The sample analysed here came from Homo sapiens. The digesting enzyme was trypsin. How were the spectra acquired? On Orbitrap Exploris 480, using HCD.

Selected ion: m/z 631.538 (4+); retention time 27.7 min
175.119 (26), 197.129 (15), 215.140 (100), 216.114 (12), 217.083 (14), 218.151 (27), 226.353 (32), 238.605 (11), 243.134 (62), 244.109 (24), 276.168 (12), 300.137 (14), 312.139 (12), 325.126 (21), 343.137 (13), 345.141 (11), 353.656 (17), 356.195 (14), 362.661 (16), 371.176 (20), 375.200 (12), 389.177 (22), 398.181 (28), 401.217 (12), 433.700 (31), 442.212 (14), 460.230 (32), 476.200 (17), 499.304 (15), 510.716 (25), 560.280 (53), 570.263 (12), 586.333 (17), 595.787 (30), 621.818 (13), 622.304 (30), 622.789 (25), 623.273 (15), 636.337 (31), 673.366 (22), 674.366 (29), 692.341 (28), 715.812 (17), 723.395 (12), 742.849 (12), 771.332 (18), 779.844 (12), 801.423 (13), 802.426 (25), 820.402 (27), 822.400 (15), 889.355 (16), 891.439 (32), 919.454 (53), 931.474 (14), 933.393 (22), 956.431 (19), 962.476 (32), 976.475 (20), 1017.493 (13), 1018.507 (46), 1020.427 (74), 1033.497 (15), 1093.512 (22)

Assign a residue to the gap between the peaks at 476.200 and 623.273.
A gap of 147.073 fits phenylalanine (F), residue mass 147.068.

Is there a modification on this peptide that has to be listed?
Yes; carbamidomethylation on C15.

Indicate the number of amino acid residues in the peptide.
23 residues.

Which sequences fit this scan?
HSGGHFTAAVQAMDC(+57.02)ETHSPQVR, 99%

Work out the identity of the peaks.
b9^2+ 433.700, b8^2+ 398.181, y1 175.119, b8-H2O^2+ 389.177, b11 1093.512, y13-NH3^2+ 771.332, b5 476.200, y5 586.333, b7-H2O^2+ 353.656, y12^2+ 715.812, b7^2+ 362.661, y4 499.304, b6 623.273, y6 723.395, y13^2+ 779.844, b6^2+ 312.139, b5^2+ 238.605
Probable co-eluting peptide: APMAAQGMVETR [z=2] - y2 276.168, b3 300.137, b4 371.176, b5 442.212, y6 692.341, y7 820.402, y8 891.439, y9 962.476